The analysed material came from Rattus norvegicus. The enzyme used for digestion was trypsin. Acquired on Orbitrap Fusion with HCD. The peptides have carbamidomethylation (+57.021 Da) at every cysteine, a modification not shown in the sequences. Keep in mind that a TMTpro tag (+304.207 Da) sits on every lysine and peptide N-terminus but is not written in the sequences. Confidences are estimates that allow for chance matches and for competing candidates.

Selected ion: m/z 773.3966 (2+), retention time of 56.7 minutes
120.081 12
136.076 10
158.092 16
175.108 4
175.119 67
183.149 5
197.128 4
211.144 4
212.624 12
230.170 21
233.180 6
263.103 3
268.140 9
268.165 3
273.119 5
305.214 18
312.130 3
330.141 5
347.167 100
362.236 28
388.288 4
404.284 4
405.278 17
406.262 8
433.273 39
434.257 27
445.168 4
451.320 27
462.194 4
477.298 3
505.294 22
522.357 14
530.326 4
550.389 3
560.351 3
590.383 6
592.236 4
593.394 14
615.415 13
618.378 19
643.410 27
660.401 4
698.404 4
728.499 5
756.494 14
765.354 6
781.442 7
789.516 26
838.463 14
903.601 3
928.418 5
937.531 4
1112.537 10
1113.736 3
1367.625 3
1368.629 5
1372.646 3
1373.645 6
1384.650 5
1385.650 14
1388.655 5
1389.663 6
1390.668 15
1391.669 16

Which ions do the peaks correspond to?
y(1) +R	175.119
y(3) +GD	347.167
y(4) +D	462.194
y(7) +GVF	765.354
y(8) +Y	928.418
y(10) +AL	1112.537
b(1) +E	434.257
b(2) +A	505.294
b(3) +L	618.378
b(4) +Y	781.442
b(5) +G	838.463
b(6) +V	937.531
y(1)-NH3	158.092
y(2)-NH3	273.119
y(3)-NH3	330.141
y(4)-NH3	445.168
y(5)-NH3	592.236
a(1)	406.262
a(2)	477.298
a(3)	590.383
int(FD)	263.103
imm. F	120.081
imm. Y	136.076
intact tag	305.214

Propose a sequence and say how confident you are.
EALYGVFDGDR
Assignment confidence: 99%
Alternatives: none

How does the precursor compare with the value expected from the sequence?
The expected m/z is 773.3971, making the error -0.6 ppm.

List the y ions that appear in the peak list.
y1, y3, y4, y7, y8 and y10.

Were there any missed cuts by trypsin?
Count: 0.